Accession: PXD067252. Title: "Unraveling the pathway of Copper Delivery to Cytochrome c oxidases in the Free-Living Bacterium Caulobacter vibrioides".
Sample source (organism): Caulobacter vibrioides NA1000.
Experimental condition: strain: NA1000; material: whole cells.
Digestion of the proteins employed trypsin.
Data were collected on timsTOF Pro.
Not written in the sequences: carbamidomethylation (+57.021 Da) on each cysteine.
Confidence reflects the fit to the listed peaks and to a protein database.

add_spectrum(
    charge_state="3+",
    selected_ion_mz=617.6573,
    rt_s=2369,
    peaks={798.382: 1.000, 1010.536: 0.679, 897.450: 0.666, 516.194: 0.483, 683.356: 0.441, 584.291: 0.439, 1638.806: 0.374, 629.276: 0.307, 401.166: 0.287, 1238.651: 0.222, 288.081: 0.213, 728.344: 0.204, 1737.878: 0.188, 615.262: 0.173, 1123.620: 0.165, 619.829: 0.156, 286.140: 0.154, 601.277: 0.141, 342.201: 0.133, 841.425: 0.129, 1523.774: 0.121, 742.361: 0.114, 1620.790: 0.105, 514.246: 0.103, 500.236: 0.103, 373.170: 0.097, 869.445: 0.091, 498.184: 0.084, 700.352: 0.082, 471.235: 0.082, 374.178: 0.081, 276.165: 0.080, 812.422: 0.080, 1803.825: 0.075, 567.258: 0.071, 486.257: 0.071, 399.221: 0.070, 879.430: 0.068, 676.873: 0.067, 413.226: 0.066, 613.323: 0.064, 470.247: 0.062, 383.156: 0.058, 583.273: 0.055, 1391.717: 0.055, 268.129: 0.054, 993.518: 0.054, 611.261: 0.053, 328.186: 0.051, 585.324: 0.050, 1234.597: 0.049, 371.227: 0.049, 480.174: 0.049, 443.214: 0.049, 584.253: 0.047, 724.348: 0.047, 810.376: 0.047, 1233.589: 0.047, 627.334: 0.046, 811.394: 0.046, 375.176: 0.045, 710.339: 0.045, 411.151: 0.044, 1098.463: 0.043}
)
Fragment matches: y2+ (276.17), y3+ (413.23), y4+ (470.25), y5+ (584.29), y6+ (683.36), y7+ (798.38), y8+ (897.45), y9+ (1010.54), y10+ (1123.62), y11+ (1238.65), y11++ (619.83), y14+ (1523.77), y15+ (1638.81), y16+ (1737.88), y16++ (869.45), b3+ (328.19), b4+ (443.21), b5+ (500.24), b6+ (613.32), b7+ (728.34), b8+ (841.43), y5-NH3+ (567.26), y8-H2O+ (879.43), y9-NH3+ (993.52), y13-NH3+ (1391.72), y15-H2O+ (1620.79), y15-NH3++ (811.39), b7-H2O+ (710.34), a6+ (585.32), a7+ (700.35), int. DGI (286.14), int. DDG (288.08), int. IDI (342.20), int. GIDI (399.22), int. DDGI (401.17)
Potential peptides:
#1 IVDDGIDILVDVNGHTR	99%
Mods: none | Chemical formula: C79H131N23O28 | Calculated mass: 1849.9534 Da | Bonds covered: 15 of 16 | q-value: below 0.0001 | From protein: protein O-GlcNAc transferase (CCNA_01164, A0A0H3C799) | Residues: 322-338 | Observed mass: 1849.950 Da | Residues the ladder does not order: T16-R17